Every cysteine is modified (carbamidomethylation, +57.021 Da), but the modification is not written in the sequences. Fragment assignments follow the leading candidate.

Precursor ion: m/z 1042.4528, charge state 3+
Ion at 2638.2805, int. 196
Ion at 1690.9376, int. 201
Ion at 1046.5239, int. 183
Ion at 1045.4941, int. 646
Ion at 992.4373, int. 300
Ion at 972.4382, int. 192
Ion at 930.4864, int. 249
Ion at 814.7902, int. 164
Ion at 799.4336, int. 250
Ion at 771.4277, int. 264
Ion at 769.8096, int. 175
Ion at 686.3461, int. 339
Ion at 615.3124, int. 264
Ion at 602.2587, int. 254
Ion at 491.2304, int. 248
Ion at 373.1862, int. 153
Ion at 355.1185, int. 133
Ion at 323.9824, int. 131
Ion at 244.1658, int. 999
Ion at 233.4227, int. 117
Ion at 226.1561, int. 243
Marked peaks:
y2-H2O	226.1561
y2	244.1658
b3	373.1862
y4	491.2304
y5-NH3	602.2587
b5	615.3124
b6	686.3461
y13++	769.8096
b7	799.4336
b8	930.4864
y8	992.4373
b9	1045.4941
Candidates: {"SERLEALMDEGGLADCGNSQNCVQSCPK": 0.90}
Modified residues: only the fixed ones; Molecular formula: C122H201N39O49S4; Precursor error: +1.5 ppm; Bonds covered: 10 of 27; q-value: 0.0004; Neutral mass: 3124.337 Da; Residues the ladder does not order: S1-R3, L4-E5, E10-D15, C16-Q20, N21-Q24, S25-C26, P27-K28

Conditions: Sample conditions: organism: Bacillus sp. Digestion protease: trypsin.